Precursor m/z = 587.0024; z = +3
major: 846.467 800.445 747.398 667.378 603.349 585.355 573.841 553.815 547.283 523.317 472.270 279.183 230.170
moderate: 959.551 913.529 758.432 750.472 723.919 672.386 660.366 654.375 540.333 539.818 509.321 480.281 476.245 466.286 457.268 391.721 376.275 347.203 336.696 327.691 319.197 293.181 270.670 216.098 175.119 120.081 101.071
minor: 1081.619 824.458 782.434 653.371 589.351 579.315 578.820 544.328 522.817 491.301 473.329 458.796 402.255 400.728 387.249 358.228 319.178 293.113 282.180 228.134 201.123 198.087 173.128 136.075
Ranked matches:
  (tmt)-QNISQLVSLAETAR, very strong
Modified residues: a TMT 6/10/11-plex tag on the N-terminus; Elemental formula: C72[13C]4H132N21[15N]O25; Precursor error: +0.9 ppm; Explained intensity: 49%; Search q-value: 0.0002; Source protein: Motility protein A (DQK91_02095, A0A6P1ZLR4); Location: 75-88; Protein's organism: Oceanidesulfovibrio marinus
Annotation: immonium Q (101.071) | internal-IS-CO (173.128) | y1 (175.119) | internal-SQ-H2O (198.087) | internal-IS (201.123) | internal-SQ (216.098) | internal-NI (228.134) | tag ion (230.170) | y3 (347.203) | b1 (358.228) | b2 (472.270) | y4 (476.245) | y9^2 (480.281) | y5 (547.283) | y11-H2O^2 (578.820) | y11-NH3^2 (579.315) | b3 (585.355) | b4-H2O (654.375) | y6 (660.366) | b4 (672.386) | y7 (747.398) | b5-H2O (782.434) | b5 (800.445) | y8 (846.467) | b6 (913.529) | y9 (959.551) | b8-H2O (1081.619)

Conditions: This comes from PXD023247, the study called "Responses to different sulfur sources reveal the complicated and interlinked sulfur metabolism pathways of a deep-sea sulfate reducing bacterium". Organism of origin: Oceanidesulfovibrio marinus. Conditions of this sample: run type: fraction series; strain: CS1; material: cells. The protease here was trypsin. Fragmentation: HCD; instrument: Q Exactive Plus.